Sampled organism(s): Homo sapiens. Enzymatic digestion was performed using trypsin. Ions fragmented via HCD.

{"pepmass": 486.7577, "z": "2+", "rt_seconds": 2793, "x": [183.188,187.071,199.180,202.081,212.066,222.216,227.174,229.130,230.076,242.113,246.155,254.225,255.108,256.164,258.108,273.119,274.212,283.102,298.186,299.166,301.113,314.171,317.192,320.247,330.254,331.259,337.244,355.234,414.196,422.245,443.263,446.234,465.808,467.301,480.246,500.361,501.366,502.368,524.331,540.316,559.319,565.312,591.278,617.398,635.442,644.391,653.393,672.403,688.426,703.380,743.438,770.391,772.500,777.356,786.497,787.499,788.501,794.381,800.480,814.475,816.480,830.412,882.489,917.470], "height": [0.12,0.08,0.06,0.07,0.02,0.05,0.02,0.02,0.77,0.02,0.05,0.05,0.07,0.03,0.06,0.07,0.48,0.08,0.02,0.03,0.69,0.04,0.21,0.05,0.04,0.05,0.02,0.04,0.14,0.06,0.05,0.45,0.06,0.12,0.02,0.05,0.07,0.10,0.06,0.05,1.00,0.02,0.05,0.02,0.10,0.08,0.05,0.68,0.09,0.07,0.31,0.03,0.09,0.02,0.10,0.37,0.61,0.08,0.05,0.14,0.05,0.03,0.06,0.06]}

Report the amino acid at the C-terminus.
R, arginine.

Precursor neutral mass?
971.501 Da, where the mass equals 2 times (m/z − 1.00728).

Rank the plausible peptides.
[Carbamyl]-DAALLEAAR - 99%

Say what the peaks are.
mz,ion
559.319,y5+
230.076,b2+
301.113,b3+
672.403,y6+
446.234,y4+
743.438,y7+
317.192,y3+
414.196,b4+
814.475,y8+
283.102,b3-H2O+
273.119,a3+
202.081,a2+
199.180,int. LL-CO
246.155,y2+
314.171,int. LEA
256.164,int. AAL
229.130,y2-NH3+
227.174,int. LL
212.066,b2-H2O+

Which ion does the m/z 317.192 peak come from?
The peak at m/z 317.192 is assigned to y3+, which represents the last 3 residues (AAR), charge 1+.

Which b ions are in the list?
b2, b3 and b4.

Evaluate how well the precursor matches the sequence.
m/z calculated: 486.7591. Resulting error: -2.8 ppm.